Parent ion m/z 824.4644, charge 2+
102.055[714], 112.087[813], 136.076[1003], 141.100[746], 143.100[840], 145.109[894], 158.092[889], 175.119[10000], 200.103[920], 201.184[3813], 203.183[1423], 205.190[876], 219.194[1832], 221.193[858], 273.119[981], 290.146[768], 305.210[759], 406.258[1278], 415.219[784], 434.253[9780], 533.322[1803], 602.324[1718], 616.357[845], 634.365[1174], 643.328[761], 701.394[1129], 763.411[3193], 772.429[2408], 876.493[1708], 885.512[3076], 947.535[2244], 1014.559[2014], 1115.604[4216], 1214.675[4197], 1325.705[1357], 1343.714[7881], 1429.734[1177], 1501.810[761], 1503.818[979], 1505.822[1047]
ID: [iTRAQ8plex]-EVTELAVAQLN[Deamidated]R [0.99]
Calculated monoisotopic mass: 1646.9146 Da
Bond coverage: 9 of 11
Protein: ABC transporter domain-containing protein (PHATRDRAFT_27838, B7G0T6)
Residues: 292-303
Neutral mass: 1646.914 Da
Residues whose order the peaks leave open: A8-L10
Peak labels: 102.055 [E immonium]; 112.087 [R-NH3 immonium]; 158.092 [y1-NH3]; 175.119 [y1]; 200.103 [AQ internal]; 273.119 [y2-NH3]; 290.146 [y2]; 305.210 [intact tag]; 406.258 [a1]; 415.219 [TELA internal]; 434.253 [b1]; 533.322 [b2]; 602.324 [y5]; 616.357 [b3-H2O]; 634.365 [b3]; 701.394 [y6]; 763.411 [b4]; 772.429 [y7]; 876.493 [b5]; 885.512 [y8]; 947.535 [b6]; 1014.559 [y9]; 1115.604 [y10]; 1214.675 [y11]

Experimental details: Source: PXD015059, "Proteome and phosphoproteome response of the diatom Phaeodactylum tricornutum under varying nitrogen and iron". Sample organism: Phaeodactylum tricornutum. The peptides result from digestion with trypsin. What were the spectra measured on? LTQ Orbitrap Velos.